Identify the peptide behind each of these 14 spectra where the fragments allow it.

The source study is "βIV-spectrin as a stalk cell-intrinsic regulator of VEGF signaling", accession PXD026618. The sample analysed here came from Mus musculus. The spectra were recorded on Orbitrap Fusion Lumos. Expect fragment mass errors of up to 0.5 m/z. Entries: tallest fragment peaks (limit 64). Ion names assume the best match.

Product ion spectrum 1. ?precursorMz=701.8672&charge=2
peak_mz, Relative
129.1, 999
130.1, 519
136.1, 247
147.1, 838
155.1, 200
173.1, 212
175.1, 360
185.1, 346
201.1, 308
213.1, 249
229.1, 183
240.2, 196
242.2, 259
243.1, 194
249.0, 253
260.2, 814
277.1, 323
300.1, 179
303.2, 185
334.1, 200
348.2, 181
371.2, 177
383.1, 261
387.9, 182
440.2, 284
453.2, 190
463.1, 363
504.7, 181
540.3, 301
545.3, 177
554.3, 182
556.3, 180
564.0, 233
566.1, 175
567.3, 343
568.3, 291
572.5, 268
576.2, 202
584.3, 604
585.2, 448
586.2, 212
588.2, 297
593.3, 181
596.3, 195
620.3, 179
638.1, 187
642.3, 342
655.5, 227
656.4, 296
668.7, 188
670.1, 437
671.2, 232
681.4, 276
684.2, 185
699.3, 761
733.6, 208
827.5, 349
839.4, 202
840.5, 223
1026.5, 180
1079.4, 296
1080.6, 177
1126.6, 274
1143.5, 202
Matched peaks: [(147.1, "y1"), (260.2, "y2"), (545.3, "y5"), (642.3, "y6"), (699.3, "y7"), (827.5, "y8"), (1126.6, "y11"), (564.0, "y11(2+)"), (277.1, "b2"), (334.1, "b3"), (463.1, "b4"), (576.2, "b5"), (1143.5, "b11"), (129.1, "y1-H2O"), (242.2, "y2-H2O"), (249.0, "a2")]
Candidate: M[+15.9949]EGELKGPGIDIK - very strong

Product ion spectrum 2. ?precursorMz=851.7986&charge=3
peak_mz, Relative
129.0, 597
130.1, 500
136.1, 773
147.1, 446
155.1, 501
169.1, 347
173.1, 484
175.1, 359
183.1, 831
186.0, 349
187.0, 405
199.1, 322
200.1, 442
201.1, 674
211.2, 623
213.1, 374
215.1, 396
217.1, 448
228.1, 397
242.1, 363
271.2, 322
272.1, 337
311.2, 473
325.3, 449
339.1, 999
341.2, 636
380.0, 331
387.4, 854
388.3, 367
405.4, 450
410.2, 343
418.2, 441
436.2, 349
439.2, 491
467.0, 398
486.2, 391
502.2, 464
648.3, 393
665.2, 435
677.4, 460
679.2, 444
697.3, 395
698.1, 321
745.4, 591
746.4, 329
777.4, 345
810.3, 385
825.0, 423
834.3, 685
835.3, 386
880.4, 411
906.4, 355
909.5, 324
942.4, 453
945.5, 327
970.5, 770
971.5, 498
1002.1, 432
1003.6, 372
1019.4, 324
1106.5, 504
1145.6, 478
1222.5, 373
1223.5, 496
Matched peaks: [(147.1, "y1"), (341.2, "y3"), (648.3, "y6"), (745.4, "y7"), (1145.6, "y11"), (311.2, "b2"), (677.4, "b5"), (970.5, "b8"), (1002.1, "b18(2+)"), (439.2, "a3"), (136.1, "immonium Y"), (746.4, "y7 isotope"), (971.5, "b8 isotope")]
Candidate: M[+15.9949]YRPLPPVPIIDPSSEPPPLPPK - very strong

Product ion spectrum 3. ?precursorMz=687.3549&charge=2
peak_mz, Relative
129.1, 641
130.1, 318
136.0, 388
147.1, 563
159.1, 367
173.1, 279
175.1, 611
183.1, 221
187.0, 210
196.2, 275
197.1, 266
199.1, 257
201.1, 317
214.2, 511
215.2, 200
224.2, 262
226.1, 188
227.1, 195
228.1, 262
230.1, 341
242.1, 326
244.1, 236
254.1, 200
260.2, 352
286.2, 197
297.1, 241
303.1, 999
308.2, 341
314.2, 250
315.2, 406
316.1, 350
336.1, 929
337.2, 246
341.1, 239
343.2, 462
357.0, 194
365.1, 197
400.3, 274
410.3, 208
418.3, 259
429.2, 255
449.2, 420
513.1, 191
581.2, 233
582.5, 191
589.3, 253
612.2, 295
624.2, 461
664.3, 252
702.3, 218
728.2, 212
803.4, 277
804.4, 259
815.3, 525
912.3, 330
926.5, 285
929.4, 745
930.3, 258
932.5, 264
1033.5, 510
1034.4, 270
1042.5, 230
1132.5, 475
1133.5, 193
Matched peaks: no ion series assigned
Candidate: no reliable match

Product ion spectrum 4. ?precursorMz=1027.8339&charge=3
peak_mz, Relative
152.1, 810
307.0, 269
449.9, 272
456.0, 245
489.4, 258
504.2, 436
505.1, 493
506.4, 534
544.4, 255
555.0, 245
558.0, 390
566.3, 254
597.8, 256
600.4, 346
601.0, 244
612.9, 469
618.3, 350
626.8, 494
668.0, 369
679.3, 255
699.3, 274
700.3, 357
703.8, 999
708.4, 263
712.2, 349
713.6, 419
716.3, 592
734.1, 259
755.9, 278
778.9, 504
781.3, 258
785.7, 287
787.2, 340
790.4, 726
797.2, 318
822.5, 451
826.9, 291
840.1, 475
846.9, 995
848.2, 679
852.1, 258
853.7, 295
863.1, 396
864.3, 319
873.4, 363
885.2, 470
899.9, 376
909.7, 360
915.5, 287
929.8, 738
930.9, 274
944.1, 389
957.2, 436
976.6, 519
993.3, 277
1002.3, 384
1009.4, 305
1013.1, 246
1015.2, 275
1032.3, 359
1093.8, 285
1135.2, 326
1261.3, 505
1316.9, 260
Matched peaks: no ion series assigned
Candidate: not identified

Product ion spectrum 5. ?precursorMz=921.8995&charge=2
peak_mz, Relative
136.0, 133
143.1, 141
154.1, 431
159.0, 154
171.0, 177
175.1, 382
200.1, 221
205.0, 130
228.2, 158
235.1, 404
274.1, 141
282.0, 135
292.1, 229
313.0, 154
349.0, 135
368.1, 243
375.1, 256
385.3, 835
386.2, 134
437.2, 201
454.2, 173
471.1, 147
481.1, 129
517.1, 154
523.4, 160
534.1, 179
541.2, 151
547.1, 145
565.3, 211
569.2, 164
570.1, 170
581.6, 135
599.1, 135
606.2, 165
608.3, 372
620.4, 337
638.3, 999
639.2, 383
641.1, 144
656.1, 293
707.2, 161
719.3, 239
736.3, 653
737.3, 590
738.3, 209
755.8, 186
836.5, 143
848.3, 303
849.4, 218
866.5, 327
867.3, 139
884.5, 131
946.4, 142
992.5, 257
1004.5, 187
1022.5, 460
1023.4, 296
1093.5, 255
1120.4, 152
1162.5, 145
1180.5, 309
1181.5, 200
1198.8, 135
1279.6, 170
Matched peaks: [(175.1, "y1"), (385.3, "y3"), (736.3, "y6"), (1120.4, "y10"), (235.1, "b2"), (292.1, "b3"), (565.3, "b6"), (454.2, "y4-H3PO4"), (541.2, "y5-H3PO4"), (638.3, "y6-H3PO4"), (719.3, "y6-NH3"), (866.5, "y8-H3PO4"), (946.4, "y8-H2O"), (1022.5, "y10-H3PO4"), (1180.5, "y12-H3PO4"), (274.1, "b3-H2O"), (375.1, "b4-H2O"), (547.1, "b6-H2O"), (386.2, "y3 isotope"), (867.3, "y8-H3PO4 isotope"), (1023.4, "y10-H3PO4 isotope"), (1181.5, "y12-H3PO4 isotope")]
Candidate: SM[+15.9949]GTGDSAGVEVPSS[+79.9663]PLR - strong; else SM[+15.9949]GTGDSAGVEVPS[+79.9663]SPLR - very weak

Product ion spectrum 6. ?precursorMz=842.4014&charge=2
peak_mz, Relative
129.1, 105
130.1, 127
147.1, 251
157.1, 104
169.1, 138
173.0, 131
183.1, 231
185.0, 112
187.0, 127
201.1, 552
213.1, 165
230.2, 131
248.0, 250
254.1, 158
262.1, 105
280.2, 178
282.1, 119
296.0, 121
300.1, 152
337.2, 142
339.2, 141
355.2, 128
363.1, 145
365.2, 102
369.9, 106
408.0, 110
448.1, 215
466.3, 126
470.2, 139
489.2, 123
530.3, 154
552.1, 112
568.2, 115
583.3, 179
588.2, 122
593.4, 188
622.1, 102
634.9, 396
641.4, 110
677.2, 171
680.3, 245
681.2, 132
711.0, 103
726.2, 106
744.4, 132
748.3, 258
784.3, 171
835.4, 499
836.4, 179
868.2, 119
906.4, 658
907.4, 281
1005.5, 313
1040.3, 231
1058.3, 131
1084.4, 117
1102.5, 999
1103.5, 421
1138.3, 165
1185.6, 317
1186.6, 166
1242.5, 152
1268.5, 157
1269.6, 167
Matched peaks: [(262.1, "y2"), (448.1, "y4"), (677.2, "y6"), (748.3, "y7"), (835.4, "y8"), (906.4, "y9"), (1005.5, "y10"), (1102.5, "y11"), (201.1, "b2"), (300.1, "b3"), (157.1, "y1-H2O"), (1185.6, "y12-H2O"), (183.1, "b2-H2O"), (282.1, "b3-H2O"), (680.3, "b7-H3PO4"), (173.0, "a2"), (681.2, "b7-H3PO4 isotope"), (836.4, "y8 isotope"), (907.4, "y9 isotope"), (1103.5, "y11 isotope")]
Candidate: EAVT[+79.9663]TPVASATQSVSR - strong

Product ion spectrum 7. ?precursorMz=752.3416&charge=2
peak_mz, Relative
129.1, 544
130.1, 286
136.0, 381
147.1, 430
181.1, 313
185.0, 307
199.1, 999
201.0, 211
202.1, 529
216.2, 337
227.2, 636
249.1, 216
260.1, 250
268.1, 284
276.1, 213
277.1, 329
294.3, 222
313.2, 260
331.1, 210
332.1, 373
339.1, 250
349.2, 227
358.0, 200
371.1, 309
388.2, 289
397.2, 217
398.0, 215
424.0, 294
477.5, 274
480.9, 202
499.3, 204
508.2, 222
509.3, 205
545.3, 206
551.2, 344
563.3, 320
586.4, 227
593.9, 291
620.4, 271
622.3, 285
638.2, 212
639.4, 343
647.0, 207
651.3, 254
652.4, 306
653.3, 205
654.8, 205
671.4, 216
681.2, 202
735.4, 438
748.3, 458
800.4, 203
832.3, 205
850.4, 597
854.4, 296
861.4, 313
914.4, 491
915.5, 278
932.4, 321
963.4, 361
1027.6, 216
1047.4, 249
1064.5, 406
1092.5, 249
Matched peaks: [(147.1, "y1"), (260.1, "y2"), (551.2, "y5"), (638.2, "y6"), (735.4, "y7"), (850.4, "y8"), (129.1, "y1-H2O"), (339.1, "y3-H2O"), (832.3, "y8-H2O"), (545.3, "y10-H3PO4(2+)"), (1047.4, "b10-H3PO4")]
Candidate: QADK[+42.0106]S[+79.9663]DPSGHPLK at M+2 - weak; else [+42.0106]-QADKS[+79.9663]DPSGHPLK at M+2 - weak

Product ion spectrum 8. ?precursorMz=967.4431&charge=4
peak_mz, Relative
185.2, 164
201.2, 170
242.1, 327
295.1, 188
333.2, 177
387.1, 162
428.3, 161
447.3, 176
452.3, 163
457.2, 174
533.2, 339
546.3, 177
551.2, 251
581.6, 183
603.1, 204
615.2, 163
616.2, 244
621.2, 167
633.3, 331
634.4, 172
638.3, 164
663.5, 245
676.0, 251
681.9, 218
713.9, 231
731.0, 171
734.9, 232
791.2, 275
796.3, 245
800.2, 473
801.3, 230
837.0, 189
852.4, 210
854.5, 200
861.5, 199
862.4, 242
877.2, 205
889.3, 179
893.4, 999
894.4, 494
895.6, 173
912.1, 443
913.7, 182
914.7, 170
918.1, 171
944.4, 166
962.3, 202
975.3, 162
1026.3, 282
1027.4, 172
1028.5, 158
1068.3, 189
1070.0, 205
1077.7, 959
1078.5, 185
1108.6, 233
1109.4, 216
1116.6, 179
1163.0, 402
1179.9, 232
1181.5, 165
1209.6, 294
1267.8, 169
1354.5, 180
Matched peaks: no ion series assigned
Candidate: no confident match

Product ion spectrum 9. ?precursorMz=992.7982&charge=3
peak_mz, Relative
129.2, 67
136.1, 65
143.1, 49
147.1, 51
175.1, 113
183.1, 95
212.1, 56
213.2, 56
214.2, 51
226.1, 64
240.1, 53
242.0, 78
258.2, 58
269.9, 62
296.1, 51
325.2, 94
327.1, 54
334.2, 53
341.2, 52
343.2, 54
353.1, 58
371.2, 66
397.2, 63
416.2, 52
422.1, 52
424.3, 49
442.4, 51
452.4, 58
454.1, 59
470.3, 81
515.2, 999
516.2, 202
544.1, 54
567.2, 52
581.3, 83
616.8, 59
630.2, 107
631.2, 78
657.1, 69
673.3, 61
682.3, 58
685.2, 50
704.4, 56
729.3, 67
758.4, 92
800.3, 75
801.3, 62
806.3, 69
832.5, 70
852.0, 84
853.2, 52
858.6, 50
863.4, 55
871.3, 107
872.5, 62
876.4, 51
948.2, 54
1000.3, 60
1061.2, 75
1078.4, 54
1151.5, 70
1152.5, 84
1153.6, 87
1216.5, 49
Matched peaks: no ion series assigned
Candidate: unknown

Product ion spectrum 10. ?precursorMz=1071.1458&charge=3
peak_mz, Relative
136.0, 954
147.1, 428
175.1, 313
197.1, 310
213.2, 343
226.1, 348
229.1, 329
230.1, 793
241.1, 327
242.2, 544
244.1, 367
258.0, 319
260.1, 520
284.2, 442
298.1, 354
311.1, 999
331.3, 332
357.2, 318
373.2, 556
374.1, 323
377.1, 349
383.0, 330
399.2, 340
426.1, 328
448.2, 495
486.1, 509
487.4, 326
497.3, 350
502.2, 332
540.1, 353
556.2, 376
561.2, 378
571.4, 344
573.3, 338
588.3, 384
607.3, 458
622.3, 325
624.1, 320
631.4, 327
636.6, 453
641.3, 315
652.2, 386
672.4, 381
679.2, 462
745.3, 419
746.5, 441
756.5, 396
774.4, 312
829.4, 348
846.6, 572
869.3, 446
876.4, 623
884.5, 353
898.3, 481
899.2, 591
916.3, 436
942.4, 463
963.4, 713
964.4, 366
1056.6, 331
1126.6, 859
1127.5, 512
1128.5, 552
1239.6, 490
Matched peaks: [(147.1, "y1"), (260.1, "y2"), (373.2, "y3"), (502.2, "y4"), (745.3, "y6"), (876.4, "y7"), (963.4, "y8"), (1126.6, "y9"), (1239.6, "y10"), (829.4, "y14(2+)"), (311.1, "b2"), (652.2, "b5"), (916.3, "b7"), (136.0, "immonium Y"), (964.4, "y8 isotope"), (1127.5, "y9 isotope")]
Candidate: YM[+15.9949]NNITYYFDNVSSN[+0.9840]EIYSMDQELLK - weak; else YM[+15.9949]NNITYYFDN[+0.9840]VSSNEIYSMDQELLK - very weak; else YM[+15.9949]NNITYYFDNVSSNEIYSMDQELLK at M+1 - very weak

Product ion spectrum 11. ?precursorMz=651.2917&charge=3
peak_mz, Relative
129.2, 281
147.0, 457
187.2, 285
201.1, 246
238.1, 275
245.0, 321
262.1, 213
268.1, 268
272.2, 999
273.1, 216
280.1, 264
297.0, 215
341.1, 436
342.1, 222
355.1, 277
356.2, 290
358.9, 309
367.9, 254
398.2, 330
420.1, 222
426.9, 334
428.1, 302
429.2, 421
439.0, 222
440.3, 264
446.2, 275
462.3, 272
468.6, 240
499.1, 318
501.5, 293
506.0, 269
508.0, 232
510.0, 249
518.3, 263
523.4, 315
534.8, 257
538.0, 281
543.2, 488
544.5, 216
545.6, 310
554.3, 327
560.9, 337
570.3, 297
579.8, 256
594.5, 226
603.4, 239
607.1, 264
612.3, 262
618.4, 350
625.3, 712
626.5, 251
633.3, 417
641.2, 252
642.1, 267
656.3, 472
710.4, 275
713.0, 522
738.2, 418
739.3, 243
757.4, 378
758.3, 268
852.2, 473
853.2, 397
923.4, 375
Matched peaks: [(147.0, "y1"), (543.2, "b4"), (272.2, "b4(2+)"), (398.2, "b6(2+)"), (852.2, "b7"), (426.9, "b7(2+)"), (355.1, "b3-H2O"), (713.0, "b13-H3PO4(2+)"), (618.4, "p-H3PO4(3+)")]
Candidate: NEEK[+42.0106]HDGDSLTSS[+79.9663]LK[+42.0106]K - weak; else NEEK[+42.0106]HDGDSLTS[+79.9663]SLK[+42.0106]K - very weak; else NEEK[+42.0106]HDGDSLT[+79.9663]SSLK[+42.0106]K - very weak; else NEEK[+42.0106]HDGDS[+79.9663]LTSSLK[+42.0106]K - very weak

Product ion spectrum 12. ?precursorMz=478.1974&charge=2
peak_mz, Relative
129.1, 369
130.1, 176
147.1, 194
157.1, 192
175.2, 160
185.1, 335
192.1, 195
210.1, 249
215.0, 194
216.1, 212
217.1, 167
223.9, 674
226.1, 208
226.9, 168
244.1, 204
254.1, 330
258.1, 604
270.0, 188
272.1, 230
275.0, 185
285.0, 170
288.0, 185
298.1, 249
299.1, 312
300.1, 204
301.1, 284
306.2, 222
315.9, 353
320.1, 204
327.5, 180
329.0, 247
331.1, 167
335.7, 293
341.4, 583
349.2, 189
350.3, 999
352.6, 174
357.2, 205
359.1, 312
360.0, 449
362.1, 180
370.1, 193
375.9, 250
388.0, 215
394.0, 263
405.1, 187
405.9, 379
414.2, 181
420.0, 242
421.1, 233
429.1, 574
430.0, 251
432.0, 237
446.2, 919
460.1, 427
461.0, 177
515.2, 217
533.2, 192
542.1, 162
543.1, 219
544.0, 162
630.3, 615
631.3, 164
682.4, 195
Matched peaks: no ion series assigned
Candidate: unknown

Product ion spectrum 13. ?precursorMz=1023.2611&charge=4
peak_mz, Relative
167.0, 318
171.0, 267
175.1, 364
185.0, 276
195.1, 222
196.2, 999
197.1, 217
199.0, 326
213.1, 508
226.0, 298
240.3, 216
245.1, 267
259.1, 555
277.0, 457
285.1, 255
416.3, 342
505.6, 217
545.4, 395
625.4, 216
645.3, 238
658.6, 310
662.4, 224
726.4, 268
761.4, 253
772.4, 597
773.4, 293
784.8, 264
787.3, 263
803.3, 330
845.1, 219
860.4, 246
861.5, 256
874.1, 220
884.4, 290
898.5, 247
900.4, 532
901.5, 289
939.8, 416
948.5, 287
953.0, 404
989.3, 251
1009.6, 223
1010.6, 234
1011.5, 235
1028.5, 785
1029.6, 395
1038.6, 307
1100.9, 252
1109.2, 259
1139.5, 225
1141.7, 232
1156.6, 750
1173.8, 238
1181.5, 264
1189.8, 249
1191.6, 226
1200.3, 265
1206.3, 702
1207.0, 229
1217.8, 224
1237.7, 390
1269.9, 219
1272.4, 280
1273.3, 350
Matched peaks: no ion series assigned
Candidate: unknown

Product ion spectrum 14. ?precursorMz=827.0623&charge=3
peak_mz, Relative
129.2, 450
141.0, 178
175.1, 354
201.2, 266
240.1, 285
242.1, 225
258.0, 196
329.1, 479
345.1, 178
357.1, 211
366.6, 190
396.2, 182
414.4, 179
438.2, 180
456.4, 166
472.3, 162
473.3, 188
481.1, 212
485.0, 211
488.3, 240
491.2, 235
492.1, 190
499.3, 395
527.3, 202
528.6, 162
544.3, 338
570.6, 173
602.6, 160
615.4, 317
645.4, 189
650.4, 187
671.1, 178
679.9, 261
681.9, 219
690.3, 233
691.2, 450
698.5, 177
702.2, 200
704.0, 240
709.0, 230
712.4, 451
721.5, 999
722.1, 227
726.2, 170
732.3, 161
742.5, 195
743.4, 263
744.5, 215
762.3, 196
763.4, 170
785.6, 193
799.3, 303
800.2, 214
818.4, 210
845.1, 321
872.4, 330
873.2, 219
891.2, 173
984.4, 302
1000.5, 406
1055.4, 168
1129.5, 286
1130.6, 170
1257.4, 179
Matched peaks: [(175.1, "y1"), (345.1, "y3"), (473.3, "y4"), (544.3, "y5"), (615.4, "y6"), (743.4, "y7"), (872.4, "y8"), (1000.5, "y9"), (1129.5, "y10"), (258.0, "b2"), (732.3, "b6"), (366.6, "b6(2+)"), (527.3, "y5-NH3"), (240.1, "b2-H2O"), (1130.6, "y10 isotope")]
Candidate: KEQAQM[+15.9949]LQTM[+15.9949]QEQEQAAQGLR at M+1 - very strong